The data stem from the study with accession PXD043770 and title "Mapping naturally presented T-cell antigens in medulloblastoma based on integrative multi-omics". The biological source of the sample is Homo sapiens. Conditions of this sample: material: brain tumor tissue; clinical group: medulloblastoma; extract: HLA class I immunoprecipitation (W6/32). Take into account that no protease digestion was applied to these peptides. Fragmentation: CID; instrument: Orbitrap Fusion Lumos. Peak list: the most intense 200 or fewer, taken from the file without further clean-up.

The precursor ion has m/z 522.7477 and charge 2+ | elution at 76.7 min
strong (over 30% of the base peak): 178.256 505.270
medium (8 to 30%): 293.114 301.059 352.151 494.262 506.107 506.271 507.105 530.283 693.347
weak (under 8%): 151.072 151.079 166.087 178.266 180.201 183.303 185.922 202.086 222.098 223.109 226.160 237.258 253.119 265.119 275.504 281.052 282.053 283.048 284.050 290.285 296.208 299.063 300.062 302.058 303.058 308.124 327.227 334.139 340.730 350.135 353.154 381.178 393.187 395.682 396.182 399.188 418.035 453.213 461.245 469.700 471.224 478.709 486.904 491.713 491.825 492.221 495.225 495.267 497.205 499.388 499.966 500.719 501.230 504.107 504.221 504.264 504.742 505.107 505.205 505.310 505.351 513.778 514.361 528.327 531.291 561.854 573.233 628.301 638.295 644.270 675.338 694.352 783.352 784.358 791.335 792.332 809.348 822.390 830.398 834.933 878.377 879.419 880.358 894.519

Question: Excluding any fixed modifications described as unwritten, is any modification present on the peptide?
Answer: Nope.

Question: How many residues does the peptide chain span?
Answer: 9 amino acid residues.

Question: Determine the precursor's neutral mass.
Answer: That works out to 1043.481 Da: (m/z − 1.00728) × 2.

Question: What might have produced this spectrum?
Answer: DVTTLYEGF (very strong, 99%)

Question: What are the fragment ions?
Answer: y1 = 166.087, y2 = 223.109, y3-H2O = 334.139, y3 = 352.151, y3 isotope = 353.154, b4-H2O = 399.188, y4-H2O = 497.205, b5 = 530.283, b5 isotope = 531.291, y5 = 628.301, b6-H2O = 675.338, b6 = 693.347, b6 isotope = 694.352, b7 = 822.390, y7 = 830.398, b8 = 879.419

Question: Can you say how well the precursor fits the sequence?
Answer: Taking 522.7478 as the calculated m/z, the error equals -0.3 ppm.

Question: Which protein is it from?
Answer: Long-chain-fatty-acid--CoA ligase 1 (ACSL1, P33121), residues 88 to 96.

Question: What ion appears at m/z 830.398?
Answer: It is y7 at m/z 830.398: the last 7 residues (TTLYEGF), charge 1+.

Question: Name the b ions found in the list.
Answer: b5, b6, b7 and b8.